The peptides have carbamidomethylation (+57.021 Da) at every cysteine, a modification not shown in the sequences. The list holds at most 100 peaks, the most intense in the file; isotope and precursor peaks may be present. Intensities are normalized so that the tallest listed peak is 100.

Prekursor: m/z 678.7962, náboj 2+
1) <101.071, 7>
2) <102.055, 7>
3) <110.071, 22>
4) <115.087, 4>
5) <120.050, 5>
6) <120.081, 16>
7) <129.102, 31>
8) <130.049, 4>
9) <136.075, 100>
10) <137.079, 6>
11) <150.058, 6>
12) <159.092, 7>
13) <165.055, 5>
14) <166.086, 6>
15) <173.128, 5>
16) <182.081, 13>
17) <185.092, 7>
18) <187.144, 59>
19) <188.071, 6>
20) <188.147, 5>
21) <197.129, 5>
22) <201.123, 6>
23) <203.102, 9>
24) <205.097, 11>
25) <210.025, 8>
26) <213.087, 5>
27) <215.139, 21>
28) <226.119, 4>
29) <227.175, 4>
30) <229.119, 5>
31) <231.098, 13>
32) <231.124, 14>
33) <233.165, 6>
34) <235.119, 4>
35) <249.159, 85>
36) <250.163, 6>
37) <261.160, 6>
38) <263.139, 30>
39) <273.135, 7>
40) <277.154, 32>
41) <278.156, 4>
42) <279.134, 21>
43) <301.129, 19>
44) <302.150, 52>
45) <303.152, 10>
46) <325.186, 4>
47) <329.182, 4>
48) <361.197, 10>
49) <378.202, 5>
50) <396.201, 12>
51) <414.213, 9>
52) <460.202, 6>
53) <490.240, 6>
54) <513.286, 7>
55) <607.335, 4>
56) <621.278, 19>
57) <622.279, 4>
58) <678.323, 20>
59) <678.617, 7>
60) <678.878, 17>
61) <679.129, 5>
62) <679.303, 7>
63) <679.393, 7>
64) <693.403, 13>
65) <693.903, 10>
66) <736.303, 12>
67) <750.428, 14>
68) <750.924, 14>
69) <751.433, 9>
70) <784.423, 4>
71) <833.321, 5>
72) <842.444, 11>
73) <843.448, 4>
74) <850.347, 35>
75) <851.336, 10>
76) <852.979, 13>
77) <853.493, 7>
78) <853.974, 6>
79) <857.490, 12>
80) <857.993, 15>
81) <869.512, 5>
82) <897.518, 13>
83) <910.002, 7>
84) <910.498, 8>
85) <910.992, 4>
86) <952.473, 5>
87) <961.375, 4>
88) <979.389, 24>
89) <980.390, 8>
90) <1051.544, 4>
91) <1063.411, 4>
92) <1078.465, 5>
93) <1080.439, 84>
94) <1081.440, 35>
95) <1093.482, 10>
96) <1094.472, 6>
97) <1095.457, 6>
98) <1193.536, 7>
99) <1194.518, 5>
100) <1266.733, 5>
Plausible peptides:
1) YLTENDMERW | almost certain
Elemental formula: C59H85N15O20S
Calculated mass: 1355.5816 Da
Mass error: -2.8 ppm
Intensity explained: 37%
Bonds covered: 6 of 9
Protein's organism: Homo sapiens
Assigned peaks: 102.06 (Imm-E), 136.08 (Imm-Y), 137.08 (Imm-Y isotope), 159.09 (Imm-W), 205.10 (y1), 249.16 (a2), 250.16 (a2 isotope), 277.15 (b2), 278.16 (b2 isotope), 361.20 (y2), 378.20 (b3), 490.24 (y3), 833.32 (y6-NH3), 850.35 (y6), 961.38 (y7-H2O), 979.39 (y7), 980.39 (y7 isotope), 1063.41 (y8-NH3), 1080.44 (y8), 1081.44 (y8 isotope)

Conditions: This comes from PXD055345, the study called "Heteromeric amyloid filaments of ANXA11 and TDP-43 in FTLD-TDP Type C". The sample was obtained from Homo sapiens. The sample was digested using chymotrypsin. Mass spectrometer: Q Exactive Plus. Fragmentation method: HCD.